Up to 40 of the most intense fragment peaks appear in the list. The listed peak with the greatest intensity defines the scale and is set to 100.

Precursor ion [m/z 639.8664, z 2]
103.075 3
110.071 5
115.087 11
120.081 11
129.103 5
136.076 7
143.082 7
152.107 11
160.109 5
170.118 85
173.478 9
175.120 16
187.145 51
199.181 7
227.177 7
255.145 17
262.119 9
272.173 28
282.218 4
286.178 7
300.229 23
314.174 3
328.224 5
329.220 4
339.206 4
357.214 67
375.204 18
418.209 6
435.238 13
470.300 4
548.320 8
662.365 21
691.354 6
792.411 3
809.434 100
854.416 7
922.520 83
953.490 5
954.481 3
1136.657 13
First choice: AAK(+86.04)IFNLYPR (0.90)
Modified residues: hydroxyisobutyrylation on K3
Elemental formula: C61H95N15O15
Explained intensity: 69%
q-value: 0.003
Precursor neutral mass: 1277.718 Da
Fragment matches:
175.120  y1+
272.173  y2+
435.238  y3+
548.320  y4+
662.365  y5+
809.434  y6+
922.520  y7+
1136.657  y8+
143.082  b2+
357.214  b3+
470.300  b4+
255.145  y2-NH3+
418.209  y3-NH3+
792.411  y6-NH3+
339.206  b3-H2O+
115.087  a2+
329.220  a3+
262.119  FN internal
286.178  AK(+86.04) internal
300.229  K(+86.04)I-CO internal
328.224  K(+86.04)I internal
375.204  IFN internal
120.081  immonium F
136.076  immonium Y

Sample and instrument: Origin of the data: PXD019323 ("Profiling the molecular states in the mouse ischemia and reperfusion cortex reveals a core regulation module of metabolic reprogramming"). Sample origin: Mus musculus. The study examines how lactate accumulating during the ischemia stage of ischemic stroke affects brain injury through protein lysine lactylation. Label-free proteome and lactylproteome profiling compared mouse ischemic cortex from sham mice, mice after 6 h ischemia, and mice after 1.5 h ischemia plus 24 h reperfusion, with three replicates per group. Digestion: trypsin. Instrument used: Q Exactive Plus. Fragmentation used: HCD.